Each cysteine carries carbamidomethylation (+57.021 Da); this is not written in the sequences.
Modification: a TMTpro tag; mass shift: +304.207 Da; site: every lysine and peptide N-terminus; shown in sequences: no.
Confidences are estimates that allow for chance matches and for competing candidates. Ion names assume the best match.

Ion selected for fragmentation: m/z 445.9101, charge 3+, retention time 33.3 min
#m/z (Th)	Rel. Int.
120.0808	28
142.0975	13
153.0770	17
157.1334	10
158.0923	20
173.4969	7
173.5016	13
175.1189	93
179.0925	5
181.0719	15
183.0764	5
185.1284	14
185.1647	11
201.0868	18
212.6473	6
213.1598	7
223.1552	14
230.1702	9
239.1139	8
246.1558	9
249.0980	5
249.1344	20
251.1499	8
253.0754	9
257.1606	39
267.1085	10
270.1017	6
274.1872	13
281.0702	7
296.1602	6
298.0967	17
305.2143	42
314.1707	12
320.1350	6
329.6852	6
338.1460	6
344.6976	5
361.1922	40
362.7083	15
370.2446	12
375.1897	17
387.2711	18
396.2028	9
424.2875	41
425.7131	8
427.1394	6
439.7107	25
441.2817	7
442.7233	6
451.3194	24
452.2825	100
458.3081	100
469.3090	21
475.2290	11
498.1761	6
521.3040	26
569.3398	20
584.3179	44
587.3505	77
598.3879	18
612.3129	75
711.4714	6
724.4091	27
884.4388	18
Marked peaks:
175.1189 → y1
274.1872 → y2
387.2711 → y3
458.3081 → y4
587.3505 → y5
724.4091 → y6
362.7083 → y6^2+
884.4388 → y7
442.7233 → y7^2+
452.2825 → b1
612.3129 → b2
375.1897 → b3^2+
439.7107 → b4^2+
475.2290 → b5^2+
158.0923 → y1-17
257.1606 → y2-17
370.2446 → y3-17
441.2817 → y4-17
569.3398 → y5-18
424.2875 → a1
584.3179 → a2
157.1334 → int AL-28
183.0764 → int EA-18
185.1284 → int AL
185.1647 → int LV-28
201.0868 → int EA
213.1598 → int LV
239.1139 → int HE-28
249.0980 → int HE-18
267.1085 → int HE
270.1017 → int CH-28
296.1602 → int EAL-18
298.0967 → int CH
314.1707 → int EAL
320.1350 → int HEA-18
338.1460 → int HEA
427.1394 → int CHE
498.1761 → int CHEA
120.0808 → F immonium
305.2143 → cleaved tag
Best candidate: FCHEALVR, very high, 99%
Mods: only the fixed ones
Chemical formula: C53[13C]7H95N15[15N]2O15S
Mass error: -0.4 ppm
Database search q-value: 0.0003
Measured neutral mass: 1334.708 Da

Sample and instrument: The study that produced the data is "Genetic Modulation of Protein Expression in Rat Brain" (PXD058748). The sample was sourced from Rattus norvegicus. Sample conditions: material: whole brain. Proteolysis was carried out with trypsin. The fragmentation method was HCD, and the measurements were made on Orbitrap Fusion.